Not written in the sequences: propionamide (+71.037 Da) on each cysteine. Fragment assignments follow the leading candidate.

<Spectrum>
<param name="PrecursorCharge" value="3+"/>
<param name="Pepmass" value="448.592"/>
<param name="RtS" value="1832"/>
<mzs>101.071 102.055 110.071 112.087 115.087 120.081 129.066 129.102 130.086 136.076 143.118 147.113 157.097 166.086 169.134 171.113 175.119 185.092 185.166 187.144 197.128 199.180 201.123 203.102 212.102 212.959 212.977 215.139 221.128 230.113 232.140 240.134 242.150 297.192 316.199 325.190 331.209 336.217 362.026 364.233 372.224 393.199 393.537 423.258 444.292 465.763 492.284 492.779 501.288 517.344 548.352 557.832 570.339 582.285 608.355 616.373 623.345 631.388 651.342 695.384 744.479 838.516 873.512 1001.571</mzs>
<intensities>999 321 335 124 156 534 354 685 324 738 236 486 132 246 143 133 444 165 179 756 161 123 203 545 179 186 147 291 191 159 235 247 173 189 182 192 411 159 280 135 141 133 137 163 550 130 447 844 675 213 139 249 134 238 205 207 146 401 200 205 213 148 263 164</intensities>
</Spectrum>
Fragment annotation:
101.071	a2
102.055	imm(E)
112.087	imm(R-NH3)
129.066	b2
129.102	y1-H2O
130.086	y1-NH3
147.113	y1
212.102	b3-H2O
230.113	b3
316.199	y5²⁺
325.190	b4-H2O
372.224	y9³⁺
492.284	y8-H2O²⁺
492.779	y8-NH3²⁺
501.288	y8²⁺
517.344	y4
557.832	y9²⁺
582.285	b6-H2O
608.355	y10²⁺
631.388	y5
873.512	y7
1001.571	y8
Putative peptide: GATIQELNTIRK [99%]
Calculated mass: 1342.7569 Da; Backbone bonds with an ion: 7 of 11; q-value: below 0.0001; Source protein: Glycerate kinase (GLYCTK, Q2KJF7); Taxon: Bos taurus; Residues whose order the peaks leave open: G1-A2, E6-L7, T9-R11

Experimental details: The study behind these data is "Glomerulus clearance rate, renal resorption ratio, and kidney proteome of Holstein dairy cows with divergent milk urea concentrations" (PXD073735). The sample under study is from Bos taurus. Sample details: strain: German Holstein; material: kidney cortex and medulla; medium: total mixed ration, 15% crude protein. Peptides were produced with trypsin as the protease. Spectra from Q Exactive HF.